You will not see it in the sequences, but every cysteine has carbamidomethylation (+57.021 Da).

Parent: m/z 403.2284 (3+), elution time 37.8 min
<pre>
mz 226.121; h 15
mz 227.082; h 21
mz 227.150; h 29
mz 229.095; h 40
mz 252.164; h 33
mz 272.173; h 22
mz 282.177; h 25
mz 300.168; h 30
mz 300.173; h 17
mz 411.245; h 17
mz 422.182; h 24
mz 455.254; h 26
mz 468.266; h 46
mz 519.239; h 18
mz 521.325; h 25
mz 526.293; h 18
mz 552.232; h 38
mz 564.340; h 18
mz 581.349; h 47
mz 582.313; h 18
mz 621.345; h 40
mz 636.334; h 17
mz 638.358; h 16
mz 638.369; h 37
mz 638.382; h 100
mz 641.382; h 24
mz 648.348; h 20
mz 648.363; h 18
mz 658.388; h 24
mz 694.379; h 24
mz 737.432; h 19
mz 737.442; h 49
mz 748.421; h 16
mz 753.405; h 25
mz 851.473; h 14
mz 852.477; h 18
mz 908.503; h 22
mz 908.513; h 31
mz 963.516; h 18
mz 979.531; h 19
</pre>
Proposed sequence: LWGNVGIGHVR
Estimated confidence: 99%
PTMs: none; Chemical formula: C55H86N18O13; Calculated monoisotopic mass: 1206.6622 Da; Bonds covered: 7 of 10; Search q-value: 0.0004; From protein: Amidophosphoribosyltransferase (purF, A0ABY6I124); Measured neutral mass: 1206.663 Da
Assigned peaks:
226.121 y4-17^2+
272.173 a2
300.173 b2
411.245 y3
468.266 y4
581.349 y5
621.345 y6-17
638.369 y6
737.442 y7
851.473 y8
908.503 y9

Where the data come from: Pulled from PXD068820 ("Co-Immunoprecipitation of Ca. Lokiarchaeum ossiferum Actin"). Source species: Candidatus Lokiarchaeum ossiferum. Sample details: material: formaldehyde-crosslinked cell lysate; treatment: IgG beads (control); extract: immunoprecipitation, on-bead digest. Proteolysis: trypsin. The mass spectrometer used for acquisition was timsTOF HT.